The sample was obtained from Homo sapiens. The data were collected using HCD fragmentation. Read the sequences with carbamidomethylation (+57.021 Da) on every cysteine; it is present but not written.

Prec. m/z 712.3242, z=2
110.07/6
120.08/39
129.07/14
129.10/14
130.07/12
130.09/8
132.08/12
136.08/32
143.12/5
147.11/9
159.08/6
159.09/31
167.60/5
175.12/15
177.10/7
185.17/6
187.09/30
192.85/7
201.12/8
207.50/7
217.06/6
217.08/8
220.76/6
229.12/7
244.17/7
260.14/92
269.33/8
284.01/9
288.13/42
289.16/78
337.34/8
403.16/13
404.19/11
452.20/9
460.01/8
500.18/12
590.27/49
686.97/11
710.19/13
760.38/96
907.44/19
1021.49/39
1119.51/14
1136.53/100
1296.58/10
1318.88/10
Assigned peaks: 175.12 (y(1)); 289.16 (y(2)); 404.19 (y(3)); 590.27 (y(4)); 760.38 (y(6)); 907.44 (y(7)); 1021.49 (y(8)); 1136.53 (y(9)); 288.13 (b(2)); 403.16 (b(3)); 500.18 (b(4)-NH3); 260.14 (a(2)); 120.08 (Imm-F); 159.09 (Imm-W)
Best candidate: TWDNFGIWDNR
Match confidence: 99%
Also possible: nothing close
Mods: none | Chemical formula: C65H86N18O19 | Theoretical neutral mass: 1422.6317 Da | Mass error: +1.5 ppm | Intensity explained: 66% | Backbone bonds with an ion: 8 of 10 | Protein's organism: Homo sapiens | Measured neutral mass: 1422.634 Da | Residues the ladder does not order: T1-W2, G6-I7